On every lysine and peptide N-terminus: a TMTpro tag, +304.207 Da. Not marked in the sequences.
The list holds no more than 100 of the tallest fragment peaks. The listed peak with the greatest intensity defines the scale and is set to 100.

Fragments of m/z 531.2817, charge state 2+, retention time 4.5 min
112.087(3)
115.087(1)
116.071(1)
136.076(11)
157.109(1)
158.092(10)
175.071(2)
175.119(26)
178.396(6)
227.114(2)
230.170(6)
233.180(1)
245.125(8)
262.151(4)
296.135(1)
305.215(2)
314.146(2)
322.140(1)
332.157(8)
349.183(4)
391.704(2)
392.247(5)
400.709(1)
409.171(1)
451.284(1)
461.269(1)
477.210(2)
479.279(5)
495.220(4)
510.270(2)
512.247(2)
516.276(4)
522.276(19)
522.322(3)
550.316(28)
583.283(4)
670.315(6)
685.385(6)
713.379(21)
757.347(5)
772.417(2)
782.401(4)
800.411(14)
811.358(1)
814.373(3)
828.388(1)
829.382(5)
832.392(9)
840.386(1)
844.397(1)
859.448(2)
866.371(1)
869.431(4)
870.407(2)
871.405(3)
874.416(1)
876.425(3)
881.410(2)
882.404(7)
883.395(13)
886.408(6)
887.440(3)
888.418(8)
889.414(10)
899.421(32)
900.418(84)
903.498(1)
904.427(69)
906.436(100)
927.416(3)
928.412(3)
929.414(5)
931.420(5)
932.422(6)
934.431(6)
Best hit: SSAYSSR (98%)
Modifications: only the fixed ones; Molecular formula: C38[13C]7H73N11[15N]2O16; Monoisotopic mass: 1060.5474 Da; Taxon: Saccharomyces cerevisiae; Precursor neutral mass: 1060.549 Da
Labelled peaks: 175.119 (y1), 262.151 (y2), 349.183 (y3), 512.247 (y4), 583.283 (y5), 670.315 (y6), 392.247 (b1), 479.279 (b2), 550.316 (b3), 713.379 (b4), 800.411 (b5), 887.440 (b6), 157.109 (y1-18), 158.092 (y1-17), 245.125 (y2-17), 332.157 (y3-17), 495.220 (y4-17), 461.269 (b2-18), 782.401 (b5-18), 869.431 (b6-18), 451.284 (a2), 522.322 (a3), 685.385 (a4), 772.417 (a5), 859.448 (a6), 522.276 (parent-18(2+)), 322.140 (internal-SAY), 409.171 (internal-SAYS), 112.087 (imm R-17), 136.076 (imm Y), 305.215 (intact tag)

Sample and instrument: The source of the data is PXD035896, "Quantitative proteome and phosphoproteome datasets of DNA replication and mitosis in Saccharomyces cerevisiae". Sample from Saccharomyces cerevisiae. Conditions of this sample: strain: W303; material: cells; genotype: wild type; medium: YEPD (yeast extract, peptone, glucose); method: TMT isobaric labelling. Cleavage enzyme: trypsin. Fragmentation: HCD.